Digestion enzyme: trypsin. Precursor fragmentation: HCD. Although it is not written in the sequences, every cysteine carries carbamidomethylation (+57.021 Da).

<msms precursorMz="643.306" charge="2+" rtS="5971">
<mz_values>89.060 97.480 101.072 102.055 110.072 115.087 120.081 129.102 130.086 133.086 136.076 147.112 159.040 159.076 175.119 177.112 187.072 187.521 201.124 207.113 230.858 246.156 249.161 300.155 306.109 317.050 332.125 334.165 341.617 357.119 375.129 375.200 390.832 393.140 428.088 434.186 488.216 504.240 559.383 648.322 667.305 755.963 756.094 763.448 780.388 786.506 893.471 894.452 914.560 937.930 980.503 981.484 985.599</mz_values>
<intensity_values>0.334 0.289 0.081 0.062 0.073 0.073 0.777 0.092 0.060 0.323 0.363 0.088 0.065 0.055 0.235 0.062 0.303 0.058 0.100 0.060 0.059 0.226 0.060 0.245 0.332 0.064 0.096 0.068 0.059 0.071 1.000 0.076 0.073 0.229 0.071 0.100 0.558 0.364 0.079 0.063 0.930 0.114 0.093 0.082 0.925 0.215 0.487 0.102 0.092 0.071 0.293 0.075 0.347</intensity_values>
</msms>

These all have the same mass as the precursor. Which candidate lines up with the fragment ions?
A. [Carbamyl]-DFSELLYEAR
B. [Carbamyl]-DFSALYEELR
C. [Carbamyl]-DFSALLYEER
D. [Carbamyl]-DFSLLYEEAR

Candidate D, [Carbamyl]-DFSLLYEEAR.

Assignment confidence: 99%
Assigned peaks: y1 at 175.12, y2 at 246.16, y3 at 375.20, y4 at 504.24, y5 at 667.31, y6 at 780.39, y7 at 893.47, y8 at 980.50, b1 at 159.04, b2 at 306.11, b3 at 393.14, b3-H2O at 375.13, b4-H2O at 488.22, internal SL at 201.12, imm(E) at 102.06, imm(F) at 120.08, imm(Y) at 136.08